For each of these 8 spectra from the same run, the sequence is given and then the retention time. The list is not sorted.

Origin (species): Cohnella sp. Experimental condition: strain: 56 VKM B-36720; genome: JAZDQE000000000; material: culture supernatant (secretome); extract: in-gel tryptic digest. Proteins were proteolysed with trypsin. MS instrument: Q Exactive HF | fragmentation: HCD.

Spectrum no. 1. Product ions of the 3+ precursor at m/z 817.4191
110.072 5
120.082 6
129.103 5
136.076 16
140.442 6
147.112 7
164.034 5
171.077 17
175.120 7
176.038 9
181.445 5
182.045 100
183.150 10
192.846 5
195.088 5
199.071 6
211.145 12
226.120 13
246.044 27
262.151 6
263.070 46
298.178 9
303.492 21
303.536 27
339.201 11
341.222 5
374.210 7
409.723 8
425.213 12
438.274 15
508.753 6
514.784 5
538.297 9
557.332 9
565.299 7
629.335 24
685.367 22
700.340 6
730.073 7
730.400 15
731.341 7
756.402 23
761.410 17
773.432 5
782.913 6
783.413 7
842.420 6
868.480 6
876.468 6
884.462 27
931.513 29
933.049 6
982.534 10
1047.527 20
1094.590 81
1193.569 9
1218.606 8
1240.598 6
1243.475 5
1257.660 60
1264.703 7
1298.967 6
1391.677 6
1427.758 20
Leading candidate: DM(ox)PQLVWHGLPLYQAFLYSR
Probability: 99%
Ion assignments:
110.072 5 imm(H)
120.082 6 imm(F)
129.103 5 ?
136.076 16 imm(Y)
140.442 6 ?
147.112 7 ?
164.034 5 ?
171.077 17 ?
175.120 7 y1
176.038 9 ?
181.445 5 ?
182.045 100 ?
183.150 10 internal-LP-CO
192.846 5 ?
195.088 5 internal-HG
199.071 6 b2-CH4SO
211.145 12 internal-LP
226.120 13 internal-PQ
246.044 27 ?
262.151 6 y2
263.070 46 b2
298.178 9 ?
303.492 21 ?
303.536 27 ?
339.201 11 internal-PQL
341.222 5 ?
374.210 7 internal-PLY
409.723 8 ?
425.213 12 y3
438.274 15 internal-PQLV
508.753 6 ?
514.784 5 ?
538.297 9 y4
557.332 9 ?
565.299 7 ?
629.335 24 y10(2+)
685.367 22 y5
700.340 6 b6
730.073 7 ?
730.400 15 ?
731.341 7 ?
756.402 23 y6
761.410 17 internal-PQLVWH
773.432 5 ?
782.913 6 y13(2+)
783.413 7 y13(2+) isotope
842.420 6 ?
868.480 6 ?
876.468 6 ?
884.462 27 y7
931.513 29 ?
933.049 6 ?
982.534 10 ?
1047.527 20 y8
1094.590 81 y18(2+)
1193.569 9 b10
1218.606 8 ?
1240.598 6 ?
1243.475 5 ?
1257.660 60 y10
1264.703 7 ?
1298.967 6 ?
1391.677 6 ?
1427.758 20 y12
RT (min): 64.2

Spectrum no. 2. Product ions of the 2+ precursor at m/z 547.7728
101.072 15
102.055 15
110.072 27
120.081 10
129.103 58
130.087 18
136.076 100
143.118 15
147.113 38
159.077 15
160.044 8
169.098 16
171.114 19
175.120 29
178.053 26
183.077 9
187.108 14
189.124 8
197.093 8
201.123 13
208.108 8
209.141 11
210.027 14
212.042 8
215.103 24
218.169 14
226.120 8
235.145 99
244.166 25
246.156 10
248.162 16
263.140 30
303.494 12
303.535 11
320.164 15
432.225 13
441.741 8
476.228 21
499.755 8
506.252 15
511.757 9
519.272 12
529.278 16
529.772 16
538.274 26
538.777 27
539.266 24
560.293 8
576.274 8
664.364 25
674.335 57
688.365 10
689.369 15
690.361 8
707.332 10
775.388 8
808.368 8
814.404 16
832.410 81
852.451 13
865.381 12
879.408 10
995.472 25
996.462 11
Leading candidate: VYGTPAEETK
Probability: 99%
Ion assignments:
101.072 15 ?
102.055 15 imm(E)
110.072 27 ?
120.081 10 ?
129.103 58 y1-H2O
130.087 18 y1-NH3
136.076 100 imm(Y)
143.118 15 ?
147.113 38 y1
159.077 15 internal-GT
160.044 8 ?
169.098 16 internal-PA
171.114 19 ?
175.120 29 ?
178.053 26 ?
183.077 9 ?
187.108 14 ?
189.124 8 ?
197.093 8 ?
201.123 13 ?
208.108 8 ?
209.141 11 ?
210.027 14 ?
212.042 8 ?
215.103 24 ?
218.169 14 ?
226.120 8 ?
235.145 99 a2
244.166 25 ?
246.156 10 ?
248.162 16 y2
263.140 30 b2
303.494 12 ?
303.535 11 ?
320.164 15 b3
432.225 13 ?
441.741 8 ?
476.228 21 ?
499.755 8 ?
506.252 15 y4
511.757 9 ?
519.272 12 ?
529.278 16 ?
529.772 16 ?
538.274 26 ?
538.777 27 precursor-H2O(2+)
539.266 24 precursor-NH3(2+)
560.293 8 ?
576.274 8 ?
664.364 25 ?
674.335 57 y6
688.365 10 ?
689.369 15 ?
690.361 8 ?
707.332 10 ?
775.388 8 y7
808.368 8 ?
814.404 16 y8-H2O
832.410 81 y8
852.451 13 ?
865.381 12 ?
879.408 10 ?
995.472 25 y9
996.462 11 ?
RT (min): 27.6

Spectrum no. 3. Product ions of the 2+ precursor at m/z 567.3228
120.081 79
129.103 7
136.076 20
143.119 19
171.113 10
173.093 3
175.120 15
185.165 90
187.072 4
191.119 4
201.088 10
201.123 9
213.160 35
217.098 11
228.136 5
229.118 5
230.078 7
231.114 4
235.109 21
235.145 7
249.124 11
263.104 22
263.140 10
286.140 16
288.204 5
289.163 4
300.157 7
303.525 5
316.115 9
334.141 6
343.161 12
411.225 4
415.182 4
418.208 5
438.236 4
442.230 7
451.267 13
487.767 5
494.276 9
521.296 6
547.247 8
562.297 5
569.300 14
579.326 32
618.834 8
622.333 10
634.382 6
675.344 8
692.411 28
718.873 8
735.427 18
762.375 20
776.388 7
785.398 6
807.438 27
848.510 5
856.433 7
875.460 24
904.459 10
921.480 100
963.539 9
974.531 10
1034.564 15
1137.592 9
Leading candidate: VLNDIQYLR
Probability: 99%
Ion assignments:
120.081 79 ?
129.103 7 ?
136.076 20 imm(Y)
143.119 19 ?
171.113 10 ?
173.093 3 ?
175.120 15 y1
185.165 90 a2
187.072 4 ?
191.119 4 ?
201.088 10 ?
201.123 9 internal-DI-CO
213.160 35 b2
217.098 11 ?
228.136 5 internal-LN
229.118 5 internal-DI
230.078 7 internal-ND
231.114 4 ?
235.109 21 ?
235.145 7 ?
249.124 11 ?
263.104 22 ?
263.140 10 ?
286.140 16 ?
288.204 5 y2
289.163 4 ?
300.157 7 ?
303.525 5 ?
316.115 9 ?
334.141 6 ?
343.161 12 internal-LND
411.225 4 ?
415.182 4 ?
418.208 5 ?
438.236 4 ?
442.230 7 b4
451.267 13 y3
487.767 5 ?
494.276 9 ?
521.296 6 ?
547.247 8 ?
562.297 5 y4-NH3
569.300 14 ?
579.326 32 y4
618.834 8 ?
622.333 10 ?
634.382 6 ?
675.344 8 ?
692.411 28 y5
718.873 8 ?
735.427 18 ?
762.375 20 ?
776.388 7 ?
785.398 6 ?
807.438 27 y6
848.510 5 ?
856.433 7 ?
875.460 24 ?
904.459 10 y7-NH3
921.480 100 y7
963.539 9 ?
974.531 10 ?
1034.564 15 y8
1137.592 9 ?
RT (min): 47.2

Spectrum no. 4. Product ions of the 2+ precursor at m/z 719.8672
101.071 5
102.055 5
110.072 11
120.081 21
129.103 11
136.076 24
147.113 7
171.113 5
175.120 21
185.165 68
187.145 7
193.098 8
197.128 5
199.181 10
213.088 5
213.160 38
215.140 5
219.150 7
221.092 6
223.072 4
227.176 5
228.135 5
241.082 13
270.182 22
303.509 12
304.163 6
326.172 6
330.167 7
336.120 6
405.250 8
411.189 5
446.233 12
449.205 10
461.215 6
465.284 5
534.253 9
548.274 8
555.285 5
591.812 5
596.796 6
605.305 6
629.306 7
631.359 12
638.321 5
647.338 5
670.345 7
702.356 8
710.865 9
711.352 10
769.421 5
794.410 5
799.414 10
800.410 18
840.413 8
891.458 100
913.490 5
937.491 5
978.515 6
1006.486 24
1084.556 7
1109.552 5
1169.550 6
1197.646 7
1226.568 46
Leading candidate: VLGYDPFLTEER
Probability: 99%
Ion assignments:
101.071 5 ?
102.055 5 imm(E)
110.072 11 ?
120.081 21 imm(F)
129.103 11 ?
136.076 24 imm(Y)
147.113 7 ?
171.113 5 internal-LG
175.120 21 y1
185.165 68 a2
187.145 7 internal-LT-CO
193.098 8 internal-GY-CO
197.128 5 internal-LT-H2O
199.181 10 ?
213.088 5 internal-DP
213.160 38 b2
215.140 5 internal-LT
219.150 7 ?
221.092 6 internal-GY
223.072 4 ?
227.176 5 ?
228.135 5 ?
241.082 13 ?
270.182 22 b3
303.509 12 ?
304.163 6 y2
326.172 6 ?
330.167 7 ?
336.120 6 internal-GYD
405.250 8 ?
411.189 5 ?
446.233 12 y7(2+)
449.205 10 internal-LGYD
461.215 6 ?
465.284 5 ?
534.253 9 y4
548.274 8 b5
555.285 5 ?
591.812 5 ?
596.796 6 ?
605.305 6 ?
629.306 7 ?
631.359 12 ?
638.321 5 ?
647.338 5 y5
670.345 7 ?
702.356 8 ?
710.865 9 precursor-H2O(2+)
711.352 10 precursor-NH3(2+)
769.421 5 ?
794.410 5 y6
799.414 10 ?
800.410 18 ?
840.413 8 ?
891.458 100 y7
913.490 5 ?
937.491 5 ?
978.515 6 ?
1006.486 24 y8
1084.556 7 ?
1109.552 5 ?
1169.550 6 y9
1197.646 7 ?
1226.568 46 y10
RT (min): 54.0

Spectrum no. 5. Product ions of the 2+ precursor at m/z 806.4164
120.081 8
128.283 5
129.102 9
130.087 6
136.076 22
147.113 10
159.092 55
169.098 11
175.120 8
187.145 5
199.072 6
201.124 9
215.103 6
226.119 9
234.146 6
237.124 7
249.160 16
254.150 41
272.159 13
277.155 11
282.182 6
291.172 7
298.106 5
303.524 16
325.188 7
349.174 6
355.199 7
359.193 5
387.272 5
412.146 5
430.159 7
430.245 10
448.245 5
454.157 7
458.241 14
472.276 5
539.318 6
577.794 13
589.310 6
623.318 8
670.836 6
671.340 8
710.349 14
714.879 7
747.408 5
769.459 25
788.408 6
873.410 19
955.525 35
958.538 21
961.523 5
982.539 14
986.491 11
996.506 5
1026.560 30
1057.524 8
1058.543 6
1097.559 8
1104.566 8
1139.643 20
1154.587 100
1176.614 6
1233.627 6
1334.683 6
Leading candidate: GTLWPALYSPYTSR
Probability: 99%
Ion assignments:
120.081 8 ?
128.283 5 ?
129.102 9 ?
130.087 6 ?
136.076 22 imm(Y)
147.113 10 ?
159.092 55 imm(W)
169.098 11 internal-PA
175.120 8 y1
187.145 5 ?
199.072 6 ?
201.124 9 ?
215.103 6 ?
226.119 9 ?
234.146 6 ?
237.124 7 ?
249.160 16 internal-LY-CO
254.150 41 b3-H2O
272.159 13 b3
277.155 11 internal-LY
282.182 6 internal-PAL
291.172 7 ?
298.106 5 ?
303.524 16 ?
325.188 7 ?
349.174 6 ?
355.199 7 ?
359.193 5 ?
387.272 5 ?
412.146 5 ?
430.159 7 ?
430.245 10 a4
448.245 5 ?
454.157 7 ?
458.241 14 b4
472.276 5 ?
539.318 6 ?
577.794 13 y10(2+)
589.310 6 ?
623.318 8 y5
670.836 6 y11(2+)
671.340 8 y11(2+) isotope
710.349 14 y6
714.879 7 ?
747.408 5 ?
769.459 25 ?
788.408 6 ?
873.410 19 y7
955.525 35 ?
958.538 21 ?
961.523 5 ?
982.539 14 ?
986.491 11 y8
996.506 5 ?
1026.560 30 ?
1057.524 8 y9
1058.543 6 ?
1097.559 8 ?
1104.566 8 ?
1139.643 20 ?
1154.587 100 y10
1176.614 6 ?
1233.627 6 ?
1334.683 6 ?
RT (min): 57.3

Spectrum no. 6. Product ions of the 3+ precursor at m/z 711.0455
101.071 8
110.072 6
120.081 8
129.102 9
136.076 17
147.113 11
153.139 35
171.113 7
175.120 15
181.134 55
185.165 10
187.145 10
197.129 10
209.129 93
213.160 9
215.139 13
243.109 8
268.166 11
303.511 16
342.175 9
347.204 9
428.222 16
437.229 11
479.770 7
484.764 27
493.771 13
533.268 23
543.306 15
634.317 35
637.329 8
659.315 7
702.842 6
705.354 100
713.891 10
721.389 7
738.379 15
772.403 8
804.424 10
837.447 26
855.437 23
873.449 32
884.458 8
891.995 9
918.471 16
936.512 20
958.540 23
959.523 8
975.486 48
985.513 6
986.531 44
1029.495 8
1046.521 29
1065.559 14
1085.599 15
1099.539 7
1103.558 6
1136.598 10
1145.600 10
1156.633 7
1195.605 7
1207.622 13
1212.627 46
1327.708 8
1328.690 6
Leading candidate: ERFPELTIVAGNVATGEATR
Probability: 99%
Ion assignments:
101.071 8 ?
110.072 6 ?
120.081 8 imm(F)
129.102 9 ?
136.076 17 ?
147.113 11 ?
153.139 35 ?
171.113 7 internal-VA
175.120 15 y1
181.134 55 ?
185.165 10 internal-IV-CO
187.145 10 internal-LT-CO
197.129 10 internal-LT-H2O
209.129 93 ?
213.160 9 internal-IV
215.139 13 internal-LT
243.109 8 internal-AGN
268.166 11 ?
303.511 16 ?
342.175 9 ?
347.204 9 y3
428.222 16 b7-H2O(2+)
437.229 11 b7(2+)
479.770 7 ?
484.764 27 b8-H2O(2+)
493.771 13 b8(2+)
533.268 23 y5
543.306 15 b9(2+)
634.317 35 y6
637.329 8 ?
659.315 7 b5
702.842 6 ?
705.354 100 y7
713.891 10 b13(2+)
721.389 7 ?
738.379 15 ?
772.403 8 b6
804.424 10 y8
837.447 26 ?
855.437 23 b7-H2O
873.449 32 b7
884.458 8 b17-NH3(2+)
891.995 9 ?
918.471 16 y9
936.512 20 ?
958.540 23 a8
959.523 8 ?
975.486 48 y10
985.513 6 ?
986.531 44 b8
1029.495 8 y11-NH3
1046.521 29 y11
1065.559 14 ?
1085.599 15 b9
1099.539 7 ?
1103.558 6 ?
1136.598 10 ?
1145.600 10 y12
1156.633 7 b10
1195.605 7 ?
1207.622 13 ?
1212.627 46 ?
1327.708 8 b12
1328.690 6 ?
RT (min): 52.9

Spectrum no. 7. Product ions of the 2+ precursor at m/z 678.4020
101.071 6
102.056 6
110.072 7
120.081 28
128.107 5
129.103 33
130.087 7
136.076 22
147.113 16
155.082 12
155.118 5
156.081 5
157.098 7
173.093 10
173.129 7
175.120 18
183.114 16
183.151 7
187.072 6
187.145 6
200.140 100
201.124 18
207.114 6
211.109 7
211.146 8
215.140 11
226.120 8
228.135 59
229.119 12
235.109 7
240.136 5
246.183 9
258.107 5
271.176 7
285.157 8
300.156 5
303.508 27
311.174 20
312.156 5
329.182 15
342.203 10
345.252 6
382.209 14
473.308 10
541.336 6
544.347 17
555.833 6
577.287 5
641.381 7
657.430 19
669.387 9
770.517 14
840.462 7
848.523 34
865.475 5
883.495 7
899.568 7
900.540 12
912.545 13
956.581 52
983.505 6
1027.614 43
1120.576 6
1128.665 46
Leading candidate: NLTAGEIIAQVVK
Probability: 99%
Ion assignments:
101.071 6 imm(Q)
102.056 6 imm(E)
110.072 7 ?
120.081 28 ?
128.107 5 ?
129.103 33 y1-H2O
130.087 7 y1-NH3
136.076 22 ?
147.113 16 y1
155.082 12 internal-TA-H2O
155.118 5 ?
156.081 5 ?
157.098 7 ?
173.093 10 internal-TA
173.129 7 ?
175.120 18 ?
183.114 16 ?
183.151 7 ?
187.072 6 internal-GE
187.145 6 internal-LT-CO
200.140 100 a2
201.124 18 ?
207.114 6 ?
211.109 7 b2-NH3
211.146 8 ?
215.140 11 internal-LT
226.120 8 ?
228.135 59 b2
229.119 12 ?
235.109 7 ?
240.136 5 ?
246.183 9 y2
258.107 5 internal-AGE
271.176 7 ?
285.157 8 ?
300.156 5 internal-GEI
303.508 27 ?
311.174 20 b3-H2O
312.156 5 b3-NH3
329.182 15 b3
342.203 10 ?
345.252 6 y3
382.209 14 b4-H2O
473.308 10 y4
541.336 6 ?
544.347 17 y5
555.833 6 y11-H2O(2+)
577.287 5 ?
641.381 7 ?
657.430 19 y6
669.387 9 precursor-H2O(2+)
770.517 14 y7
840.462 7 ?
848.523 34 ?
865.475 5 b9-H2O
883.495 7 b9
899.568 7 y8
900.540 12 ?
912.545 13 ?
956.581 52 y9
983.505 6 ?
1027.614 43 y10
1120.576 6 ?
1128.665 46 y11
RT (min): 59.1

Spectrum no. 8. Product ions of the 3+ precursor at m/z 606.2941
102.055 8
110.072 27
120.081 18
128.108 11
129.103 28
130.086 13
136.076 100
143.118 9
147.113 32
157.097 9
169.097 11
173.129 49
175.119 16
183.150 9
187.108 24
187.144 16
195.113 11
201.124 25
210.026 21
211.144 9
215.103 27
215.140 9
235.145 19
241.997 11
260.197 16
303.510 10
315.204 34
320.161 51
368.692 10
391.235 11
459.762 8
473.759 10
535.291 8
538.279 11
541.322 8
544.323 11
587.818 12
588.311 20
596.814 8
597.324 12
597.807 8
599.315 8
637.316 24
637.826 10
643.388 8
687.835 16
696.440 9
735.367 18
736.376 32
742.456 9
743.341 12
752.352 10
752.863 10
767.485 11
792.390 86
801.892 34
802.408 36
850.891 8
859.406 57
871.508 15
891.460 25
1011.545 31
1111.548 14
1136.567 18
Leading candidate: VDVETHGGGEDYNALLK
Probability: 90%
Ion assignments:
102.055 8 imm(E)
110.072 27 imm(H)
120.081 18 ?
128.108 11 ?
129.103 28 y1-H2O
130.086 13 y1-NH3
136.076 100 imm(Y)
143.118 9 ?
147.113 32 y1
157.097 9 ?
169.097 11 ?
173.129 49 ?
175.119 16 ?
183.150 9 ?
187.108 24 a2
187.144 16 y3(2+)
195.113 11 ?
201.124 25 ?
210.026 21 ?
211.144 9 ?
215.103 27 b2
215.140 9 ?
235.145 19 ?
241.997 11 ?
260.197 16 y2
303.510 10 ?
315.204 34 ?
320.161 51 ?
368.692 10 ?
391.235 11 ?
459.762 8 ?
473.759 10 ?
535.291 8 ?
538.279 11 ?
541.322 8 ?
544.323 11 ?
587.818 12 ?
588.311 20 ?
596.814 8 ?
597.324 12 ?
597.807 8 ?
599.315 8 ?
637.316 24 y12(2+)
637.826 10 ?
643.388 8 ?
687.835 16 y13(2+)
696.440 9 ?
735.367 18 ?
736.376 32 ?
742.456 9 ?
743.341 12 ?
752.352 10 y14(2+)
752.863 10 ?
767.485 11 ?
792.390 86 ?
801.892 34 y15(2+)
802.408 36 ?
850.891 8 y16-NH3(2+)
859.406 57 y16(2+)
871.508 15 ?
891.460 25 ?
1011.545 31 ?
1111.548 14 ?
1136.567 18 y11
Further peaks fit a co-eluting peptide: RIEAEHPIEVVGAQLR/3 at m/z 606.34, with y1 175.119, y5 544.323, b5 599.315, y6 643.388, b6 736.376, y7 742.456
RT (min): 43.5